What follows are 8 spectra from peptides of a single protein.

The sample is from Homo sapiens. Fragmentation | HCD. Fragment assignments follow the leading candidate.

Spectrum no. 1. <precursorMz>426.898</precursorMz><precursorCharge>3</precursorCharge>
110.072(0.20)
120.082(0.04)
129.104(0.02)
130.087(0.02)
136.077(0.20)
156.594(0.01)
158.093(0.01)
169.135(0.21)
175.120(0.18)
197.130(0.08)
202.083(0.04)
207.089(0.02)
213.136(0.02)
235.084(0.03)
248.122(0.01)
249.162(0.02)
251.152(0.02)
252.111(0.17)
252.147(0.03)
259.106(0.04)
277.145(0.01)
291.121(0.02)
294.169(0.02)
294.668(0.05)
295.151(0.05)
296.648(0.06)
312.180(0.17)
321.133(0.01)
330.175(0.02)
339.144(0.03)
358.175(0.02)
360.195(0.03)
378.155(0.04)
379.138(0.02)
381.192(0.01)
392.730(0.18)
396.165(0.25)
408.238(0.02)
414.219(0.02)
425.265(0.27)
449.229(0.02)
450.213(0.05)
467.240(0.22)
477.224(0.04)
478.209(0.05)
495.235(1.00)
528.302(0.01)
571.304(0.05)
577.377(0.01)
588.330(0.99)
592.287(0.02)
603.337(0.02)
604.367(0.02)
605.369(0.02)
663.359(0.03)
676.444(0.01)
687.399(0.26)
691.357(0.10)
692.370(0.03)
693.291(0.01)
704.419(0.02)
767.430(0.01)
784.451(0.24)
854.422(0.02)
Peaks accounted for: 175.120 y1 +R; 312.180 y2 +H; 156.594 y2 2+; 425.265 y3 +L; 213.136 y3 2+; 588.330 y4 +Y; 294.668 y4 2+; 687.399 y5 +V; 784.451 y6 +P; 392.730 y6 2+; 252.111 b2 +HN; 339.144 b3 +S; 396.165 b4 +G; 495.235 b5 +V; 248.122 b5 2+; 592.287 b6 +P; 296.648 b6 2+; 691.357 b7 +V; 854.422 b8 +Y; 158.093 y1-NH3; 294.169 y2-H2O; 295.151 y2-NH3; 408.238 y3-NH3; 767.430 y6-NH3; 235.084 b2-NH3; 321.133 b3-H2O; 378.155 b4-H2O; 379.138 b4-NH3; 477.224 b5-H2O; 478.209 b5-NH3; 467.240 a5; 663.359 a7; 169.135 internal-VP-CO; 197.130 internal-VP; 202.083 internal-NS; 251.152 internal-LH; 259.106 internal-NSG; 358.175 internal-NSGV; 360.195 internal-PVY; 414.219 internal-YLH; 110.072 immonium H; 136.077 immonium Y
Rank 1: HNSGVPVYLHR
Posterior probability: 0.99

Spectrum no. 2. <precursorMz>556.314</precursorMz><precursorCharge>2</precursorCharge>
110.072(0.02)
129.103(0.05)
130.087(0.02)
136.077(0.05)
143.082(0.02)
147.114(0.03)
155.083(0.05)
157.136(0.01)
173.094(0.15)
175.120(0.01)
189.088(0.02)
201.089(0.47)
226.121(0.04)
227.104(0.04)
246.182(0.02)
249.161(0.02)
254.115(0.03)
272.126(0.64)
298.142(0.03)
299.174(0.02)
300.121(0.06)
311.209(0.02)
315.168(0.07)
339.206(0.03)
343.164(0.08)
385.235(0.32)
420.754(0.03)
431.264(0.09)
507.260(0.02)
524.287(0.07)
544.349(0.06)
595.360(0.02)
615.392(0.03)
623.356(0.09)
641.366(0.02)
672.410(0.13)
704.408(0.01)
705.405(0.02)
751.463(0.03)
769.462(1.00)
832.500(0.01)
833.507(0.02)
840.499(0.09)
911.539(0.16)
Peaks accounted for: 147.114 y1 +K; 246.182 y2 +V; 431.264 y4 +GQ; 544.349 y5 +L; 615.392 y6 +A; 672.410 y7 +G; 769.462 y8 +P; 385.235 y8 2+; 840.499 y9 +A; 420.754 y9 2+; 911.539 y10 +A; 201.089 b2 +AE; 272.126 b3 +A; 343.164 b4 +A; 129.103 y1-H2O; 130.087 y1-NH3; 254.115 b3-H2O; 173.094 a2; 315.168 a4; 143.082 internal-AA; 155.083 internal-PG; 226.121 internal-APG; 299.174 internal-LGQ; 339.206 internal-PGAL; 524.287 internal-PGALGQ
Rank 1: AEAAPGALGQVK
Posterior probability: 0.99

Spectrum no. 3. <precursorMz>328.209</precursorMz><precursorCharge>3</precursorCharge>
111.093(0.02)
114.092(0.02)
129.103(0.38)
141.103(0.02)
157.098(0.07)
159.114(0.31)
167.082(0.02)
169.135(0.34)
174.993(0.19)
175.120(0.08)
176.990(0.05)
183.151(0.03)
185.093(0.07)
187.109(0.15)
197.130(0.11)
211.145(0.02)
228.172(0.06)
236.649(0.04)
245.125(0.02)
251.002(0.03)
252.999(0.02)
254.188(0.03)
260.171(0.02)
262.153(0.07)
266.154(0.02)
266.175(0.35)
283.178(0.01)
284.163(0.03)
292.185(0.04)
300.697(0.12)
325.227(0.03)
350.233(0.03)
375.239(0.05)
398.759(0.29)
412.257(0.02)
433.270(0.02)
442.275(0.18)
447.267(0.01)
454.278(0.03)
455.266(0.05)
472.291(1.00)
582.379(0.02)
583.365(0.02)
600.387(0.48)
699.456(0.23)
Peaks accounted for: 175.120 y1 +R; 262.153 y2 +S; 375.239 y3 +L; 472.291 y4 +P; 236.649 y4 2+; 600.387 y5 +K; 300.697 y5 2+; 699.456 y6 +V; 350.233 y6 2+; 398.759 y7 2+ +P; 266.175 y7 3+; 442.275 y8 2+ +S; 187.109 b2 +VS; 284.163 b3 +P; 245.125 y2-NH3; 454.278 y4-H2O; 455.266 y4-NH3; 582.379 y5-H2O; 583.365 y5-NH3; 292.185 y5-NH3 2+; 433.270 y8-H2O 2+; 266.154 b3-H2O; 159.114 a2; 157.098 internal-SP-CO; 167.082 internal-SP-H2O; 169.135 internal-PV-CO; 183.151 internal-PL-CO; 185.093 internal-SP; 197.130 internal-PV; 211.145 internal-PL; 228.172 internal-VK; 325.227 internal-PVK; 412.257 internal-SPVK
Rank 1: VSPVKPLSR
Posterior probability: 0.99

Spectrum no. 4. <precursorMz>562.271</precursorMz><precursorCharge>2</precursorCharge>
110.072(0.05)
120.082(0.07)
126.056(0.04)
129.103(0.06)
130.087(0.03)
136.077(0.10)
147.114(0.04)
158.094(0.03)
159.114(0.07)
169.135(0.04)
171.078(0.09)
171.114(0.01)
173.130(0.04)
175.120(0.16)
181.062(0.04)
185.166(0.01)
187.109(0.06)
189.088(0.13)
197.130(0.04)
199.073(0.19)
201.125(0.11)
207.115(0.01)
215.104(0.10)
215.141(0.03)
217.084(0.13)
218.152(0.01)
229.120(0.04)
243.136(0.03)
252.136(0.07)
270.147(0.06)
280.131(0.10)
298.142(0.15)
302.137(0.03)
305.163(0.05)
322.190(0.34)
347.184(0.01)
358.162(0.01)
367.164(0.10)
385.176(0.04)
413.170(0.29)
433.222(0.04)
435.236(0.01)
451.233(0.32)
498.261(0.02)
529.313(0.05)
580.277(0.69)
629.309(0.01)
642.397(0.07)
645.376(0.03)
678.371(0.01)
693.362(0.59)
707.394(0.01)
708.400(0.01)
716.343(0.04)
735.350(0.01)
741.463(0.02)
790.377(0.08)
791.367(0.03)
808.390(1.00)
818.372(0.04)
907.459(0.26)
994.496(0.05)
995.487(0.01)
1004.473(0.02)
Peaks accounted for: 175.120 y1 +R; 322.190 y2 +F; 451.233 y3 +E; 580.277 y4 +E; 693.362 y5 +L; 347.184 y5 2+; 808.390 y6 +D; 907.459 y7 +V; 994.496 y8 +S; 217.084 b2 +ES; 158.094 y1-NH3; 305.163 y2-NH3; 433.222 y3-H2O; 790.377 y6-H2O; 791.367 y6-NH3; 199.073 b2-H2O; 298.142 b3-H2O; 413.170 b4-H2O; 189.088 a2; 159.114 internal-SV-CO; 187.109 internal-SV; 201.125 internal-DL-CO; 215.104 internal-VD; 215.141 internal-LE-CO; 229.120 internal-DL; 243.136 internal-LE; 302.137 internal-SVD; 358.162 internal-DLE; 120.082 immonium F
Rank 1: ESVDLEEFR
Posterior probability: 0.99

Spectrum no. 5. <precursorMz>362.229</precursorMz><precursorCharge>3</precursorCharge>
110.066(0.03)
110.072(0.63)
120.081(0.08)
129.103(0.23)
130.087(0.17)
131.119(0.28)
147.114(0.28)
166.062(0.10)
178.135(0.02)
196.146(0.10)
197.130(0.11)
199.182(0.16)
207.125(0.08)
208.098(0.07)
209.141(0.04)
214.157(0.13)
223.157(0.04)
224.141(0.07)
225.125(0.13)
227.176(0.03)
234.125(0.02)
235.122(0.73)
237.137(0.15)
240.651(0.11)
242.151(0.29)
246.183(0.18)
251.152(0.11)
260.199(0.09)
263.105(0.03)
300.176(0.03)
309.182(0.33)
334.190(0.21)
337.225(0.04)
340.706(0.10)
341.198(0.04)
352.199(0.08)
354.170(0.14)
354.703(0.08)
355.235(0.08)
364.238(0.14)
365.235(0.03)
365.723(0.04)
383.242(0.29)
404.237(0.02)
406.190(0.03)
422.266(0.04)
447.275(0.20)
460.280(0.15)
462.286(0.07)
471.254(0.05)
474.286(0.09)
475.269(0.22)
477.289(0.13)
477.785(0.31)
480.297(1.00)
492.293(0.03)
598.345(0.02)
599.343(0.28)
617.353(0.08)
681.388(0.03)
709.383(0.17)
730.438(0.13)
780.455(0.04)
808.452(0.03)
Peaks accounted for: 147.114 y1 +K; 246.183 y2 +V; 383.242 y3 +H; 480.297 y4 +P; 240.651 y4 2+; 617.353 y5 +H; 309.182 y5 2+; 730.438 y6 +L; 365.723 y6 2+; 422.266 y7 2+ +L; 242.151 b2 +LQ; 355.235 b3 +L; 129.103 y1-H2O; 130.087 y1-NH3; 365.235 y3-H2O; 462.286 y4-H2O; 477.785 y8-NH3 2+; 224.141 b2-H2O; 225.125 b2-NH3; 337.225 b3-H2O; 214.157 a2; 199.182 internal-LL-CO; 207.125 internal-HP-CO; 209.141 internal-HV-CO; 223.157 internal-LH-CO; 227.176 internal-LL; 235.122 internal-HP; 237.137 internal-HV; 251.152 internal-LH; 334.190 internal-PHV; 364.238 internal-LLH; 492.293 internal-QLLH; 110.072 immonium H
Rank 1: LQLLHPHVK
Posterior probability: 0.99

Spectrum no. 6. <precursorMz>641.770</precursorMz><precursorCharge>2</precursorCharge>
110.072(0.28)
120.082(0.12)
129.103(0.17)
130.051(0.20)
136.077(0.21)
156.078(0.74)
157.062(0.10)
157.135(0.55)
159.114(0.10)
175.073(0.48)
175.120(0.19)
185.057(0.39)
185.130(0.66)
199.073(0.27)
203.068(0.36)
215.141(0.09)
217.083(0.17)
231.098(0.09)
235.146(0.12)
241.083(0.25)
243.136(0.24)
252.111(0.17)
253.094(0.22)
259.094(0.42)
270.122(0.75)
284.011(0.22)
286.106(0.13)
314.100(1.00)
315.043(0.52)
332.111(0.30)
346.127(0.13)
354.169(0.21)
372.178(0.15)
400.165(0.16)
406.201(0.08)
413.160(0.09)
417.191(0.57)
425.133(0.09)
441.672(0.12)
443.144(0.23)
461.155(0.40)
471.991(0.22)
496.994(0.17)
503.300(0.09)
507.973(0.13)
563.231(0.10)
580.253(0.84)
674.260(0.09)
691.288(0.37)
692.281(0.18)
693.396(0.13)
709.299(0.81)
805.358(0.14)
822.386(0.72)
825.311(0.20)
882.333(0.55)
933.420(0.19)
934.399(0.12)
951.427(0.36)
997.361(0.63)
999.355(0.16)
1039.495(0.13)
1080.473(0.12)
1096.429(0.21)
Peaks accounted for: 156.078 y1 +H; 270.122 y2 +N; 417.191 y3 +F; 580.253 y4 +Y; 709.299 y5 +E; 822.386 y6 +L; 951.427 y7 +E; 1080.473 y8 +E; 203.068 b2 +DS; 332.111 b3 +E; 461.155 b4 +E; 252.111 y2-H2O; 253.094 y2-NH3; 400.165 y3-NH3; 563.231 y4-NH3; 691.288 y5-H2O; 805.358 y6-NH3; 933.420 y7-H2O; 934.399 y7-NH3; 185.057 b2-H2O; 314.100 b3-H2O; 443.144 b4-H2O; 175.073 a2; 199.073 internal-SE-H2O; 215.141 internal-EL-CO; 217.083 internal-SE; 231.098 internal-EE-CO; 241.083 internal-EE-H2O; 243.136 internal-EL; 259.094 internal-EE; 346.127 internal-SEE; 354.169 internal-EEL-H2O; 372.178 internal-EEL; 406.201 internal-LEY; 110.072 immonium H; 120.082 immonium F; 136.077 immonium Y
Rank 1: DSEELEYFNH
Posterior probability: 0.99

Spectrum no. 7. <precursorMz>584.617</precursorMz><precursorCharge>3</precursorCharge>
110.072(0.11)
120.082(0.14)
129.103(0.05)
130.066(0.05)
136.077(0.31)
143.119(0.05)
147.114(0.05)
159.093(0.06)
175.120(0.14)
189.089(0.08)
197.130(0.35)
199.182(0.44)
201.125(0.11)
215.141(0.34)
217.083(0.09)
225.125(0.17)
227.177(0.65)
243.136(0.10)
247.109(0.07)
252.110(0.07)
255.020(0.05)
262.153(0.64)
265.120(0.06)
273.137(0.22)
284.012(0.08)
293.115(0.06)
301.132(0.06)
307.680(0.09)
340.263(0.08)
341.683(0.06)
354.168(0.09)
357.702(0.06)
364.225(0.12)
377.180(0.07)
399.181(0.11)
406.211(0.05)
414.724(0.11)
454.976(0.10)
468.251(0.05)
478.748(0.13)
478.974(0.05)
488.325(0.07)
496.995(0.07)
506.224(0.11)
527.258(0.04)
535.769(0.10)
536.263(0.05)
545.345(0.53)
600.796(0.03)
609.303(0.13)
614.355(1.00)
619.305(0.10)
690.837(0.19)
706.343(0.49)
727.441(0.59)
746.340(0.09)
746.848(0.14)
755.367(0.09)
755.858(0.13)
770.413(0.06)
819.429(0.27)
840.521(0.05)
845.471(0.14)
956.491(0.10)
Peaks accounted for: 175.120 y1 +R; 262.153 y2 +S; 377.180 y3 +D; 506.224 y4 +E; 619.305 y5 +I; 706.343 y6 +S; 819.429 y7 +I; 956.491 y8 +H; 478.748 y8 2+; 535.769 y9 2+ +N; 609.303 y10 2+ +F; 690.837 y11 2+ +Y; 243.136 b2 +EL; 527.258 y9-NH3 2+; 600.796 y10-NH3 2+; 746.848 y12-NH3 2+; 225.125 b2-H2O; 354.168 b3-H2O; 215.141 a2; 399.181 internal-FNH; 110.072 immonium H; 120.082 immonium F; 136.077 immonium Y
Rank 1: ELEYFNHISIEDSR
Posterior probability: 0.99

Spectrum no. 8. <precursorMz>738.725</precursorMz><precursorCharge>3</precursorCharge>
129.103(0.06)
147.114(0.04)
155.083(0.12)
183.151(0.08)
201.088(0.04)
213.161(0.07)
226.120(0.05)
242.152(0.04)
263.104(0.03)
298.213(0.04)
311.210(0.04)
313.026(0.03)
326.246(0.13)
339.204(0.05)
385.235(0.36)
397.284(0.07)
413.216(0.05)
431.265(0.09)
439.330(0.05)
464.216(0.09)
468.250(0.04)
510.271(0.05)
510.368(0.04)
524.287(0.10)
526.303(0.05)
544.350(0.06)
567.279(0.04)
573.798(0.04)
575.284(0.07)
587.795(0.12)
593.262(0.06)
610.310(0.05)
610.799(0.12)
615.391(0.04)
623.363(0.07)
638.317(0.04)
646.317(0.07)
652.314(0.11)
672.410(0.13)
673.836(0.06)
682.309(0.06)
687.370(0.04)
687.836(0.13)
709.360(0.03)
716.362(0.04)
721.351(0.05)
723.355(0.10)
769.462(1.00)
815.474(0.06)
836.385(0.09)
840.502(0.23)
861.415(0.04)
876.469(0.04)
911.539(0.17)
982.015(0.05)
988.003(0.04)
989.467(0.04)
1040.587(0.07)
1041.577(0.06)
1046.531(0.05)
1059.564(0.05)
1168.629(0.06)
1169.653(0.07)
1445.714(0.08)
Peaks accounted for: 147.114 y1 +K; 431.265 y4 +GQV; 544.350 y5 +L; 615.391 y6 +A; 672.410 y7 +G; 769.462 y8 +P; 385.235 y8 2+; 840.502 y9 +A; 911.539 y10 +A; 1040.587 y11 +E; 1168.629 y13 +GA; 982.015 y20 2+; 687.370 y21 3+ +P; 155.083 b2 +PG; 464.216 b5 +PPD; 593.262 b6 +E; 721.351 b7 +K; 836.385 b8 +D; 1046.531 b10 +PL; 587.795 b12 2+ +GA; 652.314 b13 2+ +E; 687.836 b14 2+ +A; 1445.714 b15 +A; 723.355 b15 2+; 129.103 y1-H2O; 201.088 internal-AE; 226.120 internal-APG; 242.152 internal-LGA; 339.204 internal-PLGA; 468.250 internal-PLGAE; 524.287 internal-PGALGQ; 567.279 internal-PPDEK; 682.309 internal-PPDEKD
Rank 1: PGPPDEKDPLGAEAAPGALGQVK
Posterior probability: 0.99

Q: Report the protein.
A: Microprocessor complex subunit DGCR8 (DGCR8, Q8WYQ5).

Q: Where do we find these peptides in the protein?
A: HNSGVPVYLHR (312-322), VSPVKPLSR (376-384), PGPPDEKDPLGAEAAPGALGQVK (402-424), AEAAPGALGQVK (413-424), ESVDLEEFR (433-441), DSEELEYFNH (591-600), ELEYFNHISIEDSR (594-607), LQLLHPHVK (681-689).

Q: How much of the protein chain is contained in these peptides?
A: 10% of the sequence (78 out of 773 residues).